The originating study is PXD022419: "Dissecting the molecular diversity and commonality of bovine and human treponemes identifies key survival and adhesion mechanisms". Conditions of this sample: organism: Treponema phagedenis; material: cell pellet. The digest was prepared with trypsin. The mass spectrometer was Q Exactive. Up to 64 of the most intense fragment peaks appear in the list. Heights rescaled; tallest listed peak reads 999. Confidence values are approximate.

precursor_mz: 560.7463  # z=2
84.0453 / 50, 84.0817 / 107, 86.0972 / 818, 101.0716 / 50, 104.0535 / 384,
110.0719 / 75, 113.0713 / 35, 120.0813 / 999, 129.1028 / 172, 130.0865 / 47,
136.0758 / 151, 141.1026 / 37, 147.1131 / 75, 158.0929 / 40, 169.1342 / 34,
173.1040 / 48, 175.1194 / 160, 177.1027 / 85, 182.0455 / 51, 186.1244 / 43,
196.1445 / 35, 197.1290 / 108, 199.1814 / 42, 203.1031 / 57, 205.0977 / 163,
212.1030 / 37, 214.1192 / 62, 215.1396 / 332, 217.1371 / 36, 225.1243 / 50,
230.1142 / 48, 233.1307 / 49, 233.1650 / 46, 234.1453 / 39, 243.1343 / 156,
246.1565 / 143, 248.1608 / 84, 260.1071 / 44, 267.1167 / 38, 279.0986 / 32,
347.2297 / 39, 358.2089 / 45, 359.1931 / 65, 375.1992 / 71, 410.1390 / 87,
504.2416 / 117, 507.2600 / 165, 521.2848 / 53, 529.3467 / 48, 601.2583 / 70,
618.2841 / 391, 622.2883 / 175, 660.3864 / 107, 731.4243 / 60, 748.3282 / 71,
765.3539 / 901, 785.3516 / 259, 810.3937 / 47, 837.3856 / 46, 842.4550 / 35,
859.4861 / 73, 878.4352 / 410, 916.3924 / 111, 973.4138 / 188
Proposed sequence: FGMYDMQTK
Confidence in the match: almost certain
PTMs: none
Formula: C49H73N11O15S2
Calculated monoisotopic mass: 1119.4729 Da
Mass error: +4.6 ppm
Cleavages seen: 7 of 8
From protein: Uncharacterized protein (FUT82_15435, A0A0B7GUU1)
Protein positions: 475-483
Measured neutral mass: 1119.478 Da
Residues the ladder does not order: M6-Q7
Interpreted peaks: 120.08 is imm(F) | 104.05 is imm(M) | 785.35 is y(6) | 973.41 is y(8) | 622.29 is y(5) | 129.10 is y(1)-H2O | 507.26 is y(4) | 205.10 is b(2) | 136.08 is imm(Y) | 916.39 is y(7) | 84.08 is imm(K-NH3) | 410.14 is int(MYD) | 177.10 is a(2) | 248.16 is y(2) | 147.11 is y(1) | 359.19 is y(3)-NH3 | 101.07 is imm(Q) | 84.05 is imm(Q-NH3) | 130.09 is y(1)-NH3 | 358.21 is y(3)-H2O